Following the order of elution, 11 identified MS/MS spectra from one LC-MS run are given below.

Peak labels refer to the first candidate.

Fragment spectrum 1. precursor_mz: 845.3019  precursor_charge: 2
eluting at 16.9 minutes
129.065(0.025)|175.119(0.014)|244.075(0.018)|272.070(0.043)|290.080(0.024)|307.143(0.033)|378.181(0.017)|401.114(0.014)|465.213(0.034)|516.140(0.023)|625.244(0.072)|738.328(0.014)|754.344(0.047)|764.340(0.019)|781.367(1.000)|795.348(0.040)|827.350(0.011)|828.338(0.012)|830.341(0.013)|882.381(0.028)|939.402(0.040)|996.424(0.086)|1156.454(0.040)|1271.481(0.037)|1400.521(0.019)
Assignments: [(307.14, "y2+ +C(+57.02)K"), (378.18, "y3+ +A"), (465.21, "y4+ +S"), (625.24, "y5+ +C(+57.02)"), (738.33, "y6+ +I"), (795.35, "y7+ +G"), (882.38, "y8+ +S"), (939.40, "y9+ +G"), (996.42, "y10+ +G"), (1156.45, "y11+ +C(+57.02)"), (1271.48, "y12+ +D"), (1400.52, "y13+ +E"), (290.08, "b2+ +EC(+57.02)"), (272.07, "b2-H2O+"), (401.11, "b3-H2O+"), (516.14, "b4-H2O+")]
Assignment: EC(+57.02)EDC(+57.02)GGSGIC(+57.02)SAC(+57.02)K, probability 99%
Monoisotopic mass: 1688.5899 Da
Matched intensity: 33%
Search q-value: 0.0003
Organism: Pisum sativum
Precursor neutral mass: 1688.589 Da

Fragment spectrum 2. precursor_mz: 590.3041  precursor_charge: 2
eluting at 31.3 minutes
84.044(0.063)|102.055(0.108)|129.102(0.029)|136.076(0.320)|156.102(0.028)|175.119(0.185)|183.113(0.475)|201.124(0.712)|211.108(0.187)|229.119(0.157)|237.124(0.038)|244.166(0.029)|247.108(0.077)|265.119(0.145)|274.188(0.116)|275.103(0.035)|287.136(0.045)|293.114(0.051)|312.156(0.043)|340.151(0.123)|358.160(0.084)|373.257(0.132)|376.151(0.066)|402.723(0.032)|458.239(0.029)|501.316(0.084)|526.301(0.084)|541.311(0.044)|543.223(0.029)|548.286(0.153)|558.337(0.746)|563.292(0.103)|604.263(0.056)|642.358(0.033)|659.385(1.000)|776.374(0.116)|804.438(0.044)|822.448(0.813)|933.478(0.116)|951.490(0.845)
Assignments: [(175.12, "y1+ +R"), (274.19, "y2+ +V"), (373.26, "y3+ +V"), (501.32, "y4+ +Q"), (558.34, "y5+ +G"), (659.39, "y6+ +T"), (822.45, "y7+ +Y"), (951.49, "y8+ +E"), (229.12, "b2+ +EV"), (358.16, "b3+ +E"), (541.31, "y5-NH3+"), (642.36, "y6-NH3+"), (804.44, "y7-H2O+"), (402.72, "y7-H2O++"), (933.48, "y8-H2O+"), (211.11, "b2-H2O+"), (340.15, "b3-H2O+"), (604.26, "b5-H2O+"), (102.06, "a1+"), (201.12, "a2+"), (237.12, "internal YT-CO"), (247.11, "internal YT-H2O"), (265.12, "internal YT"), (275.10, "internal EY-H2O"), (287.14, "internal TGQ"), (293.11, "internal EY"), (84.04, "imm(E-H2O)"), (136.08, "imm(Y)")]
Assignment: EVEYTGQVVR, probability 99%
Monoisotopic mass: 1178.5932 Da
Matched intensity: 84%
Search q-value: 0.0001
Organism: Pisum sativum
Precursor neutral mass: 1178.594 Da

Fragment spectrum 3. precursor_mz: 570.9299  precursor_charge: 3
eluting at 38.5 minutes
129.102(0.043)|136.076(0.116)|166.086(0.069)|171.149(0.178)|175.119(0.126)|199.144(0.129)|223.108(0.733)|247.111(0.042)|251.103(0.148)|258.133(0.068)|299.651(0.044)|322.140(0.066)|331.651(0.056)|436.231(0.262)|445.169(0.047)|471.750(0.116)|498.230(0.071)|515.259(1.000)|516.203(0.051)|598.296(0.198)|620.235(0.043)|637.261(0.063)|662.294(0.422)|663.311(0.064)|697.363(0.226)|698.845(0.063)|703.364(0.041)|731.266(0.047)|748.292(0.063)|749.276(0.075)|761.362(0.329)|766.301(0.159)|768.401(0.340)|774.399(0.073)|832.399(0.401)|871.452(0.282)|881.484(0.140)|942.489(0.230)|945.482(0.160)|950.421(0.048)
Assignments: [(175.12, "y1+ +R"), (515.26, "y4+ +PQD"), (258.13, "y4++"), (662.29, "y5+ +M(+15.99)"), (331.65, "y5++"), (761.36, "y6+ +V"), (832.40, "y7+ +A"), (945.48, "y8+ +L"), (251.10, "b2+ +SY"), (322.14, "b3+ +A"), (637.26, "b6+ +SNN"), (766.30, "b7+ +E"), (950.42, "b9+ +LA"), (498.23, "y4-NH3+"), (598.30, "y5-CH4SO+"), (299.65, "y5-CH4SO++"), (697.36, "y6-CH4SO+"), (768.40, "y7-CH4SO+"), (881.48, "y8-CH4SO+"), (620.24, "b6-NH3+"), (748.29, "b7-H2O+"), (749.28, "b7-NH3+"), (223.11, "a2+"), (247.11, "internal VM(+15.99)"), (445.17, "internal SNNE"), (136.08, "imm(Y)")]
Assignment: SYASNNELAVM(+15.99)PQDR, probability 99%
Monoisotopic mass: 1709.7679 Da
Matched intensity: 76%
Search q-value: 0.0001
Organism: Pisum sativum
Precursor neutral mass: 1709.768 Da

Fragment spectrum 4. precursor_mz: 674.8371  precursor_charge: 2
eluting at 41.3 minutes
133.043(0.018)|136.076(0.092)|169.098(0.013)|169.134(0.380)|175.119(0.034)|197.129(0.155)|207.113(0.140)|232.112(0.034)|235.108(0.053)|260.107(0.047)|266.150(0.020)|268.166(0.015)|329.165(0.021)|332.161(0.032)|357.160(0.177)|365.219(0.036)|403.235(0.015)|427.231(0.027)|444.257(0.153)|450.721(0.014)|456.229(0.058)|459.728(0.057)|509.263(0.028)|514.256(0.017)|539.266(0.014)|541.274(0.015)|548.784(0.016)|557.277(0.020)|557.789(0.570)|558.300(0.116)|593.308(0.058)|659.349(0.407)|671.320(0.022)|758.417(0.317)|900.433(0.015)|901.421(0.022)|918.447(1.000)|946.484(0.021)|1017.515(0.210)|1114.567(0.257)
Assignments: [(175.12, "y1+ +R"), (444.26, "y4+ +PTA"), (558.30, "y5+ +N"), (659.35, "y6+ +T"), (758.42, "y7+ +V"), (918.45, "y8+ +C(+57.02)"), (459.73, "y8++"), (1017.52, "y9+ +V"), (509.26, "y9++"), (1114.57, "y10+ +P"), (557.79, "y10++"), (593.31, "y11++ +A"), (235.11, "b2+ +YA"), (332.16, "b3+ +P"), (427.23, "y4-NH3+"), (541.27, "y5-NH3+"), (900.43, "y8-H2O+"), (901.42, "y8-NH3+"), (450.72, "y8-H2O++"), (548.78, "y10-H2O++"), (207.11, "a2+"), (169.10, "internal AP"), (169.13, "internal PV-CO"), (197.13, "internal PV"), (232.11, "internal VC(+57.02)-CO"), (260.11, "internal VC(+57.02)"), (268.17, "internal APV"), (357.16, "internal PVC(+57.02)"), (456.23, "internal PVC(+57.02)V"), (557.28, "internal PVC(+57.02)VT"), (671.32, "internal PVC(+57.02)VTN"), (133.04, "imm(C(cam))"), (136.08, "imm(Y)")]
Assignment: YAPVC(+57.02)VTNPTAR, probability 99%
Monoisotopic mass: 1347.6605 Da
Matched intensity: 97%
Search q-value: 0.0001
Organism: Pisum sativum
Precursor neutral mass: 1347.660 Da

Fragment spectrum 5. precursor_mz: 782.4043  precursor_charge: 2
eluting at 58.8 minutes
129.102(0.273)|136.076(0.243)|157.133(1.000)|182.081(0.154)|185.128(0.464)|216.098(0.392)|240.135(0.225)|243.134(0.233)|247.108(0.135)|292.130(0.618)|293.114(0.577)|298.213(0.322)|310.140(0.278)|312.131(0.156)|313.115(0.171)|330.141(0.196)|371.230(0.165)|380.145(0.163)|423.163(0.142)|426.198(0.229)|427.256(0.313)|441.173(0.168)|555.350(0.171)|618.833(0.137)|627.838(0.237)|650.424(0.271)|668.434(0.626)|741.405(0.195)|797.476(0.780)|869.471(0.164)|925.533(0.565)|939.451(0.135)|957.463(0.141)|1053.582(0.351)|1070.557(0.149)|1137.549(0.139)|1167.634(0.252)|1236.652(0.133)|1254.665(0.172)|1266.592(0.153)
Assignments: [(182.08, "y1+ +Y"), (310.14, "y2+ +Q"), (1137.55, "y9+"), (1266.59, "y10+ +E"), (185.13, "b2+ +AL"), (298.21, "b3+ +I"), (427.26, "b4+ +E"), (555.35, "b5+ +K"), (668.43, "b6+ +L"), (797.48, "b7+ +E"), (925.53, "b8+ +Q"), (1053.58, "b9+ +Q"), (1167.63, "b10+ +N"), (1254.67, "b11+ +S"), (627.84, "b11++"), (292.13, "y2-H2O+"), (293.11, "y2-NH3+"), (380.15, "y3-NH3+"), (650.42, "b6-H2O+"), (1236.65, "b11-H2O+"), (618.83, "b11-H2O++"), (157.13, "a2+"), (216.10, "internal SQ"), (243.13, "internal IE"), (312.13, "internal QNS-H2O"), (330.14, "internal QNS"), (371.23, "internal IEK"), (136.08, "imm(Y)")]
Assignment: ALIEKLEQQNSQY, probability 99%
Monoisotopic mass: 1562.7940 Da
Matched intensity: 81%
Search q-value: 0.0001
Organism: Pisum sativum
Precursor neutral mass: 1562.794 Da

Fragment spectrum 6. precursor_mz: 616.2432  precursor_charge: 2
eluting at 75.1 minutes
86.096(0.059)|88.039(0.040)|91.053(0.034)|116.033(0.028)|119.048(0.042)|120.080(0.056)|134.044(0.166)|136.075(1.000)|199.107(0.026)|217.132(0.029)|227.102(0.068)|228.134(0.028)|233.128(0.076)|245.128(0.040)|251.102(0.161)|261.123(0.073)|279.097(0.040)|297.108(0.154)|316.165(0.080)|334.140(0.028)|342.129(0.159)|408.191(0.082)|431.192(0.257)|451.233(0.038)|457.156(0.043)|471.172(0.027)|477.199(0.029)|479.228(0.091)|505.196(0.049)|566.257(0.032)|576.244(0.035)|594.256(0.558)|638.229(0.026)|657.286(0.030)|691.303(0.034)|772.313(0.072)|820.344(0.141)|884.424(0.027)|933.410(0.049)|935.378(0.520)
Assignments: [(134.04, "y1+ +D"), (297.11, "y2+ +Y"), (638.23, "y5+ +PED"), (261.12, "b2+ +YP"), (408.19, "b3+ +F"), (479.23, "b4+ +A"), (594.26, "b5+ +D"), (691.30, "b6+ +P"), (820.34, "b7+ +E"), (935.38, "b8+ +D"), (116.03, "y1-H2O+"), (279.10, "y2-H2O+"), (576.24, "b5-H2O+"), (233.13, "a2+"), (451.23, "a4+"), (566.26, "a5+"), (199.11, "internal PE-CO"), (217.13, "internal PF-CO"), (227.10, "internal PE"), (245.13, "internal PF"), (316.17, "internal PFA"), (334.14, "internal FAD"), (342.13, "internal DPE"), (431.19, "internal PFAD"), (457.16, "internal DPED"), (657.29, "internal PFADPE"), (88.04, "imm(D)"), (120.08, "imm(F)"), (136.08, "imm(Y)")]
Assignment: YPFADPEDYD, probability 95%
Monoisotopic mass: 1230.4717 Da
Matched intensity: 87%
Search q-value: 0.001
Precursor neutral mass: 1230.472 Da

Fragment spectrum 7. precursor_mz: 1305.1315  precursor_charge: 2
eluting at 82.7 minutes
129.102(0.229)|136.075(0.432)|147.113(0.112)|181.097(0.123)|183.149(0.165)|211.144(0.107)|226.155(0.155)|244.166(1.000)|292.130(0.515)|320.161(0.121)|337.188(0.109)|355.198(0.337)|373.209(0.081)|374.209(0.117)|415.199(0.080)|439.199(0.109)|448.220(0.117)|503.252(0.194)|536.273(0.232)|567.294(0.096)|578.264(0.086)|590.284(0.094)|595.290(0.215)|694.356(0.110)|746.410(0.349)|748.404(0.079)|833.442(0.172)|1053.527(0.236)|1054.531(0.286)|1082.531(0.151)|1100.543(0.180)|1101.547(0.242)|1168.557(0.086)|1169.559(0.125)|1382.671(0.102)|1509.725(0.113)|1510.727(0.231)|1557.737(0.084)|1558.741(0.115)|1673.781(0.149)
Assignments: [(147.11, "y1+ +K"), (244.17, "y2+ +P"), (373.21, "y3+ +E"), (536.27, "y4+ +Y"), (746.41, "y6+ +PI"), (833.44, "y7+ +S"), (1053.53, "y9+ +GY"), (1168.56, "y10+ +D"), (1509.73, "y14+"), (320.16, "b3+ +GVY"), (448.22, "b4+ +Q"), (595.29, "b5+ +F"), (694.36, "b6+ +V"), (1100.54, "b9+ +DKY"), (226.16, "y2-H2O+"), (355.20, "y3-H2O+"), (578.26, "b5-NH3+"), (1082.53, "b9-H2O+"), (129.10, "a2+"), (567.29, "a5+"), (183.15, "internal PI-CO"), (211.14, "internal PI"), (292.13, "internal YQ"), (374.21, "internal PIY"), (439.20, "internal YQF"), (503.25, "internal PIYE"), (136.08, "imm(Y)"), (1054.53, "y9+ iso1"), (1101.55, "b9+ iso1")]
Assignment: GVYQFVDKYGANVDGYSPIYEPK, probability 99%
Monoisotopic mass: 2608.2486 Da
Matched intensity: 83%
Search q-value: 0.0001
Organism: Pisum sativum
Precursor neutral mass: 2608.248 Da

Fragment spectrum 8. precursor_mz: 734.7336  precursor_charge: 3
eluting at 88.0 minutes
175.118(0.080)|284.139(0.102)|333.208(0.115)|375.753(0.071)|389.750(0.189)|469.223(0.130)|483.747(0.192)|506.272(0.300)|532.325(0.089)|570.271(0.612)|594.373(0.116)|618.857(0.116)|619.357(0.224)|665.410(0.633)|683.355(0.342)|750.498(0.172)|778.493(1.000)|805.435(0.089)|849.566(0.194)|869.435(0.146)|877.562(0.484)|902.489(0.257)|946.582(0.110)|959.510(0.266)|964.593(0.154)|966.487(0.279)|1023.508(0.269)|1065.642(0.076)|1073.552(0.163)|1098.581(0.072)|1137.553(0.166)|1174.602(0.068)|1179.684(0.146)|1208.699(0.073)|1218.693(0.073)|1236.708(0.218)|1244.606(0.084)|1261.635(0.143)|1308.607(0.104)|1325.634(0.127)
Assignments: [(175.12, "y1+ +R"), (469.22, "y3+ +FM(+15.99)"), (570.27, "y4+ +T"), (683.36, "y5+ +I"), (869.44, "y6+ +W"), (966.49, "y7+ +P"), (483.75, "y7++"), (1023.51, "y8+ +G"), (1137.55, "y9+ +N"), (1325.63, "y11+ +ST"), (594.37, "b6+"), (665.41, "b7+ +A"), (333.21, "b7++"), (778.49, "b8+ +L"), (389.75, "b8++"), (877.56, "b9+ +V"), (964.59, "b10+ +S"), (1065.64, "b11+ +T"), (1179.68, "b12+ +N"), (1236.71, "b13+ +G"), (618.86, "b13++"), (506.27, "y4-CH4SO+"), (619.36, "y5-CH4SO+"), (805.44, "y6-CH4SO+"), (902.49, "y7-CH4SO+"), (959.51, "y8-CH4SO+"), (1073.55, "y9-CH4SO+"), (1174.60, "y10-CH4SO+"), (1261.64, "y11-CH4SO+"), (1308.61, "y11-NH3+"), (946.58, "b10-H2O+"), (1218.69, "b13-H2O+"), (750.50, "a8+"), (849.57, "a9+"), (284.14, "internal PW")]
Assignment: LGRPAVALVSTNGPWITFM(+15.99)R, probability 99%
Monoisotopic mass: 2201.1779 Da
Matched intensity: 95%
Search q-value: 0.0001
Organism: Pisum sativum
Precursor neutral mass: 2201.179 Da

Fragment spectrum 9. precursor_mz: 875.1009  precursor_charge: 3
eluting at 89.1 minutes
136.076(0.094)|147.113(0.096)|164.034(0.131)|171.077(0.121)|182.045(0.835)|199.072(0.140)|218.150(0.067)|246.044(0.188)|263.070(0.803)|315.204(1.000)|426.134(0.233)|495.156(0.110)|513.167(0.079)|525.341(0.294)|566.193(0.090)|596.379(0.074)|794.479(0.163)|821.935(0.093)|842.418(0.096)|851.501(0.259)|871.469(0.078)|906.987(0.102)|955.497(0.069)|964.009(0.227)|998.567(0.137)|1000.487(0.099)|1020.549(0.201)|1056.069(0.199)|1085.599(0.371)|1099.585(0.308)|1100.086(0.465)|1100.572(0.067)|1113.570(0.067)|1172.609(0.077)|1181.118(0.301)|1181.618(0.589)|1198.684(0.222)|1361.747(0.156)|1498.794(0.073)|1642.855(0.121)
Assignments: [(147.11, "y1+ +K"), (218.15, "y2+ +A"), (315.20, "y3+ +P"), (525.34, "y5+ +PI"), (596.38, "y6+ +A"), (794.48, "y8+ +PT"), (851.50, "y9+ +G"), (998.57, "y10+ +F"), (1085.60, "y11+ +S"), (1198.68, "y12+ +I"), (1361.75, "y13+ +Y"), (1642.86, "y16+ +SGH"), (821.94, "y16++"), (871.47, "y17++ +V"), (906.99, "y18++ +A"), (964.01, "y19++ +N"), (1020.55, "y20++ +L"), (1056.07, "y21++ +A"), (1099.59, "y22++ +S"), (1181.12, "y23++ +Y"), (263.07, "b2+ +DM(+15.99)"), (426.13, "b3+ +Y"), (513.17, "b4+ +S"), (955.50, "y19-NH3++"), (1172.61, "y23-NH3++"), (199.07, "b2-CH4SO+"), (495.16, "b4-H2O+"), (566.19, "b5-H2O+"), (136.08, "imm(Y)"), (1100.09, "y22++ iso1"), (1181.62, "y23++ iso1")]
Assignment: DM(+15.99)YSALNAVSGHYISFGPTAPIPAK, probability 99%
Monoisotopic mass: 2622.2788 Da
Matched intensity: 81%
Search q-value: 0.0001
Organism: Pisum sativum
Precursor neutral mass: 2622.281 Da

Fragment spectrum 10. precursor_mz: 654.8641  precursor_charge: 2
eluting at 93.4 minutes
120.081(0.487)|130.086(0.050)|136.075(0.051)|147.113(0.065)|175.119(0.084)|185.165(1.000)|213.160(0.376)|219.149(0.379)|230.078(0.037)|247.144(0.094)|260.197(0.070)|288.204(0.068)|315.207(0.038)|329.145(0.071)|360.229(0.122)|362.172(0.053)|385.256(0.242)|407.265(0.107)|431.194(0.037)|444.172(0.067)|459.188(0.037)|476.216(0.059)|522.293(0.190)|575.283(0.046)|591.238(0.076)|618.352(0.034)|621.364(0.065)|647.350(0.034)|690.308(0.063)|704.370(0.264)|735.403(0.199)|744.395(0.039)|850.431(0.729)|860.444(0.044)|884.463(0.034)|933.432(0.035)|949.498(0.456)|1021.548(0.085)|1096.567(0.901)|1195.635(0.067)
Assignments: [(147.11, "y1+ +K"), (260.20, "y2+ +L"), (407.27, "y3+ +F"), (522.29, "y4+ +D"), (621.36, "y5+ +V"), (735.40, "y6+ +N"), (850.43, "y7+ +D"), (949.50, "y8+ +V"), (1096.57, "y9+ +F"), (1195.64, "y10+ +V"), (213.16, "b2+ +LV"), (360.23, "b3+ +F"), (130.09, "y1-NH3+"), (185.17, "a2+"), (219.15, "internal VF-CO"), (230.08, "internal DN"), (247.14, "internal VF"), (329.15, "internal VDN"), (362.17, "internal FVD"), (444.17, "internal DNVD"), (476.22, "internal FVDN"), (120.08, "imm(F)")]
Assignment: LVFVDNVDFLK, probability 99%
Monoisotopic mass: 1307.7125 Da
Matched intensity: 81%
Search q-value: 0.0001
Organism: Pisum sativum
Precursor neutral mass: 1307.714 Da

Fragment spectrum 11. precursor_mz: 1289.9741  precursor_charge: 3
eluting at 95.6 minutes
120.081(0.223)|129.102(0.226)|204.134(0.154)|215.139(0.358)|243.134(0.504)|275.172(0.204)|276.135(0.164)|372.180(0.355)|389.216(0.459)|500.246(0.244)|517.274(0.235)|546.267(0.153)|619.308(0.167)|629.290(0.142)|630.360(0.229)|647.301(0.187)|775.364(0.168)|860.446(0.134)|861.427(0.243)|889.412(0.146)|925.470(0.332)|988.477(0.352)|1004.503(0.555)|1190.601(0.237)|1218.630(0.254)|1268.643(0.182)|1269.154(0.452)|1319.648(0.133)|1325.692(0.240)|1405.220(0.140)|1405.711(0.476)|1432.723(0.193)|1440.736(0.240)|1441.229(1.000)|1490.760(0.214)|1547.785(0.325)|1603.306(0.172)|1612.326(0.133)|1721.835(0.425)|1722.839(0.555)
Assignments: [(204.13, "y2+ +GK"), (275.17, "y3+ +A"), (389.22, "y4+ +N"), (517.27, "y5+ +Q"), (630.36, "y6+ +L"), (860.45, "y8+ +TE"), (1004.50, "y10+ +GS"), (1190.60, "y12+ +SV"), (1319.65, "y13+ +E"), (1721.84, "y17+"), (861.43, "y17++"), (925.47, "y18++ +K"), (1268.64, "y25++"), (1405.22, "y27++ +C(+57.02)I"), (1440.74, "y28++ +A"), (243.13, "b2+ +LE"), (372.18, "b3+ +E"), (647.30, "b6+ +AGF"), (775.36, "b7+ +Q"), (889.41, "b8+ +N"), (988.48, "b9+ +V"), (1432.72, "b27++"), (129.10, "y1-H2O+"), (500.25, "y5-NH3+"), (629.29, "b6-H2O+"), (215.14, "a2+"), (619.31, "a6+"), (276.14, "internal FQ"), (120.08, "imm(F)"), (1269.15, "y25++ iso1"), (1722.84, "y17+ iso1")]
Assignment: LEEAGFQNVAC(+57.02)ITSGLQTVKPGTFESVGSTELQNAGK, probability 99%
Monoisotopic mass: 3866.8996 Da
Matched intensity: 74%
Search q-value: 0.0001
Organism: Pisum sativum
Precursor neutral mass: 3866.900 Da

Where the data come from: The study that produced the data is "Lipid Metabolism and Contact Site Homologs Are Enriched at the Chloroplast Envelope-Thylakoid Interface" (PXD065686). The sample is from Lathyrus oleraceus. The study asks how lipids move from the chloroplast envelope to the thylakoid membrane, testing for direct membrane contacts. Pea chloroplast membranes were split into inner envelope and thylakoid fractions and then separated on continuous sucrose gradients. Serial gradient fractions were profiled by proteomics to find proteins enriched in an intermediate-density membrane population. Conditions of this sample: material: chloroplast membrane fraction; extract: sucrose gradient membrane fraction, in-gel tryptic digest. Proteins were digested with trypsin. The experiment used Orbitrap Eclipse as its mass spectrometer.